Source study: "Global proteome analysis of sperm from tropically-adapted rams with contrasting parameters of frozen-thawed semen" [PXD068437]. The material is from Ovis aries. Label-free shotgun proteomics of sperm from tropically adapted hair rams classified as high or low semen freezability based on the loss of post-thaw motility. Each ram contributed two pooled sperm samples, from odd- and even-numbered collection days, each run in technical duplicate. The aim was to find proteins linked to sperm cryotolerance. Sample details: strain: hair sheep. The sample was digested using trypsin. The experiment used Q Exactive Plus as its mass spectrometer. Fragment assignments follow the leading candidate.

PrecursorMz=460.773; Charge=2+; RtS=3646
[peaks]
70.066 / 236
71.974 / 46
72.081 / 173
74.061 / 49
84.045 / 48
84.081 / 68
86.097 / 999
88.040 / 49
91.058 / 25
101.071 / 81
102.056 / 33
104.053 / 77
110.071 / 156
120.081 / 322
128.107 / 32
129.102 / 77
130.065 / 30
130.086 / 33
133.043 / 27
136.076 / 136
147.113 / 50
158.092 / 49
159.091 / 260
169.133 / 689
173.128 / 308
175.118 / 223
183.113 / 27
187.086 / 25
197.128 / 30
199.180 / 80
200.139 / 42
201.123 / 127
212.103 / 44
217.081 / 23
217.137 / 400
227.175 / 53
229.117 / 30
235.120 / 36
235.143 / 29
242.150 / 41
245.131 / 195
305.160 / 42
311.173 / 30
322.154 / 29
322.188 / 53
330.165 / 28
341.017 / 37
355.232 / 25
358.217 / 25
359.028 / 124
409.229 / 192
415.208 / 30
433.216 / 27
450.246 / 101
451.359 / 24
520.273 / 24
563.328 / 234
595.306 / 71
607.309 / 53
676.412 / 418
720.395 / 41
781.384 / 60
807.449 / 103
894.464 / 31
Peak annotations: L/I immonium at 86.097 | y5 at 676.412 | a2 at 217.137 | F immonium at 120.081 | y4 at 563.328 | y1 at 175.118 | b2 at 245.131 | y6 at 807.449 | y3 at 450.246 | Q immonium at 101.071 | internal LL-CO at 199.180 | M immonium at 104.053 | internal LL at 227.175 | y2 at 322.188 | y1-NH3 at 158.092 | Q-NH3 immonium at 84.045 | y2-NH3 at 305.160 | internal LQ at 242.150 | y3-NH3 at 433.216 | internal LLQ at 355.232 | b3 at 358.217
Possible sequences:
* LMLLQFR 0.99
Calculated monoisotopic mass: 919.5313 Da; Matched intensity: 50%; Bond coverage: 6 of 6; Precursor neutral mass: 919.531 Da; Order taken from the database: none